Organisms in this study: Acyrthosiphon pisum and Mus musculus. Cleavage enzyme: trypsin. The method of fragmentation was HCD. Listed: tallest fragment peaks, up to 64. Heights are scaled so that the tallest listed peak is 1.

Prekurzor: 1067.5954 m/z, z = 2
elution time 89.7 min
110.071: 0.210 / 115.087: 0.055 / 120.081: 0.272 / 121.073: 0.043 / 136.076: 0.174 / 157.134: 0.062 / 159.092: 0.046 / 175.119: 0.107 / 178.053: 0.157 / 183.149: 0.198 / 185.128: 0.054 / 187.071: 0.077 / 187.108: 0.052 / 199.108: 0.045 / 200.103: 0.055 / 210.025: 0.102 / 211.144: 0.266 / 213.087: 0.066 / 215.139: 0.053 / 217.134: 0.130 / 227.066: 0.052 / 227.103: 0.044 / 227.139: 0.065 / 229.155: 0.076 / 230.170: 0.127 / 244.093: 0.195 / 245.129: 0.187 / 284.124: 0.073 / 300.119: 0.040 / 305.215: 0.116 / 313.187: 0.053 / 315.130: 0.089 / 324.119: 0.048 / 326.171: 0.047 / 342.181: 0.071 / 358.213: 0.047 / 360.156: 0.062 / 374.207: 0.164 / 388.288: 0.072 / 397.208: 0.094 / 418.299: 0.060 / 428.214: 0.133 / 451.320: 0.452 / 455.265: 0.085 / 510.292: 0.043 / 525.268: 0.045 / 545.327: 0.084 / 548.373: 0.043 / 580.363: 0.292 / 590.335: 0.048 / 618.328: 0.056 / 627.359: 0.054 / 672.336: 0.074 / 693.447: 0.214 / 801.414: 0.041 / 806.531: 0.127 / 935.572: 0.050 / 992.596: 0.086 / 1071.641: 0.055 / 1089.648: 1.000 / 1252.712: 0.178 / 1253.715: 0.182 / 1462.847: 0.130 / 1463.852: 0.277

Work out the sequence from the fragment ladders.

The precursor at m/z 1067.5954 with charge 2+ has a neutral mass of 2133.176 Da.

Reading the y ions from the C-terminus, with water plus a proton (19.018) as the start:
y1 451.320: +432.302 = K(+304.21)
y2 580.363: +129.043 = E
y3 693.447: +113.084 = L/I
y4 806.531: +113.084 = L/I
y5 935.572: +129.041 = E
y6 992.596: +57.024 = G
y7 1089.648: +97.052 = P
y8 1252.712: +163.064 = Y
y10 1462.847: +210.135 = tentatively L/I + P, order unknown
Last y -> MH+ (whole peptide): 671.34 = a gap of unknown composition

Stepping through the b ions from the N-terminus, beginning from a proton (1.007):
b2 185.128: +184.121 = tentatively A + L/I, order unknown
b3 313.187: +128.059 = Q
b4 428.214: +115.027 = D
b5 525.268: +97.054 = P
b6 672.336: +147.068 = F

That gives {184.121}QDPF{210.135}YPGELLEK(+304.21); these steps do not settle the rest. Read L as L or I.

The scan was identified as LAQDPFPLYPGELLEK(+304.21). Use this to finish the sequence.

- LA: calculated 184.121, observed 184.121
- PL: calculated 210.137, observed 210.135
Calculated mass 2133.168 Da; observed 2133.176 Da.

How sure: 99%
Peak annotations: 120.08: imm. F, 136.08: imm. Y, 157.13: a2, 183.15: int. PL-CO, 185.13: b2, 187.07: int. GE, 200.10: int. AQ, 211.14: int. PL, 213.09: int. DP, 217.13: int. PF-CO, 244.09: int. QD, 245.13: int. PF, 284.12: int. PGE, 305.22: cleaved tag, 313.19: b3, 315.13: int. AQD, 342.18: int. PFP, 358.21: int. FPL, 360.16: int. DPF, 374.21: int. PLY, 397.21: int. PGEL, 428.21: b4, 451.32: y1, 455.27: int. PFPL, 510.29: int. PGELL, 525.27: b5, 580.36: y2, 618.33: int. PFPLY, 672.34: b6, 693.45: y3, 806.53: y4, 935.57: y5, 992.60: y6, 1071.64: y7-H2O, 1089.65: y7, 1252.71: y8, 1253.72: y8 iso1, 1462.85: y10